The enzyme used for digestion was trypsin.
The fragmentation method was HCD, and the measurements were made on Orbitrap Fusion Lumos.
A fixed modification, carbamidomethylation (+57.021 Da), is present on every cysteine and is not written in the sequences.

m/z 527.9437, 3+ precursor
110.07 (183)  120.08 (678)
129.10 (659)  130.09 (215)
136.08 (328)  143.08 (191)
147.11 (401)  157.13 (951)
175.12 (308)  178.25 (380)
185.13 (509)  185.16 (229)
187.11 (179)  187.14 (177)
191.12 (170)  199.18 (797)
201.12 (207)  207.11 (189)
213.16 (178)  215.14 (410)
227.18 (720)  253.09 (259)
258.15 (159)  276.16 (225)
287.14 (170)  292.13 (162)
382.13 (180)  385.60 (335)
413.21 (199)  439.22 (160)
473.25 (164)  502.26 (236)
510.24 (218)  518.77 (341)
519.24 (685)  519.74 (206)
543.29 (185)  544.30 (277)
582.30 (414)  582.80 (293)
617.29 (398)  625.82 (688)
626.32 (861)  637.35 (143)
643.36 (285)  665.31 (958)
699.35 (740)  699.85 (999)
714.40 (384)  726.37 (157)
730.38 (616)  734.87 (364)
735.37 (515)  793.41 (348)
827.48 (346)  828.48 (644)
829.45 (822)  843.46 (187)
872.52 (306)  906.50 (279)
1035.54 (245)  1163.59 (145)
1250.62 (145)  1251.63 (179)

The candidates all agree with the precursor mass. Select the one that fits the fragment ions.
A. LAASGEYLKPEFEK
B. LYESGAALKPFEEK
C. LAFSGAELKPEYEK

The answer is LAFSGAELKPEYEK, option C.

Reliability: near certain
Annotated peaks:
y1 147.11
y2 276.16
y3 439.22
y5 665.31
y6 793.41
y7 906.50
y8 1035.54
y10 1163.59
y10++ 582.30
y11 1250.62
y11++ 625.82
y12++ 699.35
y13++ 734.87
b2 185.13
y1-H2O 129.10
y1-NH3 130.09
y2-H2O 258.15
a2 157.13
internal-FSG 292.13
imm F 120.08
imm Y 136.08
y11++ M+1 626.32
y12++ M+1 699.85
y13++ M+1 735.37
y11 M+1 1251.63